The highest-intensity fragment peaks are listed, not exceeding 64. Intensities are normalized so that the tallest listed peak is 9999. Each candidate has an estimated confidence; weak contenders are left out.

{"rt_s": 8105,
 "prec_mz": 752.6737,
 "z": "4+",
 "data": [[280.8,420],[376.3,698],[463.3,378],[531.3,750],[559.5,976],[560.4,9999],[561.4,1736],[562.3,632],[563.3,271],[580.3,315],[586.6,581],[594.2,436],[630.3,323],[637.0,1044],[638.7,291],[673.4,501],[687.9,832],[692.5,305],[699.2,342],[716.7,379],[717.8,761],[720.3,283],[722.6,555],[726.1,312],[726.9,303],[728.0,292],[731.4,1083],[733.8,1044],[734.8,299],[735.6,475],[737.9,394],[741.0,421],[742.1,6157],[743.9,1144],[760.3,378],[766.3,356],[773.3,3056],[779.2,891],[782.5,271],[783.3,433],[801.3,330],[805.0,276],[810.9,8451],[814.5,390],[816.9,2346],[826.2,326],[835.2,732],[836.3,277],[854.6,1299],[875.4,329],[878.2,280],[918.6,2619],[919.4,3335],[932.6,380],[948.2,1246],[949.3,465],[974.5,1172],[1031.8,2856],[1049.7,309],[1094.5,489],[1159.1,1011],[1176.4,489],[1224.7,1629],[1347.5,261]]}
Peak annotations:
560.4 → y3
810.9 → y12-H2O++
742.1 → b9++
919.4 → b12++
1031.8 → b14++
561.4 → y3 iso1
1224.7 → b17++
854.6 → b11++
637.0 → b7++
1159.1 → b16-H2O++
376.3 → y1
673.4 → y4
1176.4 → y16++
280.8 → y3++
463.3 → y2
Possible sequences:
- [TMT6plex]-EAVQK[TMT6plex]EEPIPQEPQWSLPSK[TMT6plex] (0.99)
Elemental formula: C128[13C]12H222N29[15N]3O40
Calculated mass: 3006.6635 Da
Error: +0.7 ppm
Explained intensity: 56%
Bond coverage: 10 of 19
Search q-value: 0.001
Organism: Homo sapiens
Order not fixed by the main ion series: E1-Q4, K5-E7, P8-I9, P10-Q11, P13-Q14, W15-S16

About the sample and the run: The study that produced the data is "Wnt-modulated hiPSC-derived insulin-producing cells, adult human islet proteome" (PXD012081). The sample was prepared from Homo sapiens. Sample details: run type: fraction series; material: hiPSC-derived pancreatic endocrine cells and adult pancreatic islets (mixed in TMT pool); extract: basic pH reversed-phase peptide fraction. Proteins were subjected to digestion with trypsin. Fragmentation by CID; spectra measured on Orbitrap Fusion. Fragment m/z values are accurate only to about 0.5.